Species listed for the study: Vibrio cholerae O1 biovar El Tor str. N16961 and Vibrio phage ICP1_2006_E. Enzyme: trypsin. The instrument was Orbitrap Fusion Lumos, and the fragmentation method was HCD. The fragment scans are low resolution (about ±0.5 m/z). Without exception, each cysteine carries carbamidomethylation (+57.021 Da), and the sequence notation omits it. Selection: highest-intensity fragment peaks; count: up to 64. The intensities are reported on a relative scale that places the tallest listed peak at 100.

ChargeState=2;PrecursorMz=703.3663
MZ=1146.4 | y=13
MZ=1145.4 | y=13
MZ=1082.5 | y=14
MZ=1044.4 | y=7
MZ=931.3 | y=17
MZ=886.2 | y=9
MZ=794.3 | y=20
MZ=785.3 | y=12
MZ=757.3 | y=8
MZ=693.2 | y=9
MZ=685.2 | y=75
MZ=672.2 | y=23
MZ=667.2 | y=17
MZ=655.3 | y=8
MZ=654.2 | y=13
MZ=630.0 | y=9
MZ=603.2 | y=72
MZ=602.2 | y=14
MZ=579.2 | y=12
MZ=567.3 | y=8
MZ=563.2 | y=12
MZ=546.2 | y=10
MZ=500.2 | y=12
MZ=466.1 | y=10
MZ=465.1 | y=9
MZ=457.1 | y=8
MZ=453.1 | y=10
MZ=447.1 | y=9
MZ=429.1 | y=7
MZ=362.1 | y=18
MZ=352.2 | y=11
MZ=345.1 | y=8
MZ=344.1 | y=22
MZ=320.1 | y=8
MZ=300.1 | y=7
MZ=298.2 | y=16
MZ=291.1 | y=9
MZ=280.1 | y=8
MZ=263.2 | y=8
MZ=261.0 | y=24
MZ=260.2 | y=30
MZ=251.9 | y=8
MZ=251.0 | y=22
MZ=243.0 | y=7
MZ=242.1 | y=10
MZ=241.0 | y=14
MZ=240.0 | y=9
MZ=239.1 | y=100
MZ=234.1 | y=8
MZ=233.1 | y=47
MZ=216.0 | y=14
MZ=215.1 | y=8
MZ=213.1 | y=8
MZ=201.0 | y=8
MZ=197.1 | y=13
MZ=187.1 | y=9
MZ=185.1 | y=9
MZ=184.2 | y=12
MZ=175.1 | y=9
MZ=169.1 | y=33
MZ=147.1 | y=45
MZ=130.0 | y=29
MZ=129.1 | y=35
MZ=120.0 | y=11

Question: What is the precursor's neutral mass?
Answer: The expression (m/z − 1.00728) × 2 evaluates to 1404.718 Da.

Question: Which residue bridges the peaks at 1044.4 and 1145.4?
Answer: The interval measures 101.0 and matches threonine (T), residue mass 101.0.

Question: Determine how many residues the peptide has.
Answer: It contains 12 residues.

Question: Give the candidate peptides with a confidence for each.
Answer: M[+15.9949]ITLHTNFGDIK, high, 99%

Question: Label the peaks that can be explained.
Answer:
ion	m/z
immonium F	120.0
y1-H2O	129.1
y1	147.1
a2	233.1
y2	260.2
b3-H2O	344.1
b3	362.1
a4	447.1
b4-H2O	457.1
y8^2	466.1
y5	579.2
y11^2	630.0
y6	693.2
y7	794.3
y8	931.3
y9	1044.4
y10	1145.4

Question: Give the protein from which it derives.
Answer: Peptidyl-prolyl cis-trans isomerase (VC_1849, Q9KQZ8, Vibrio cholerae), residues 1 to 12.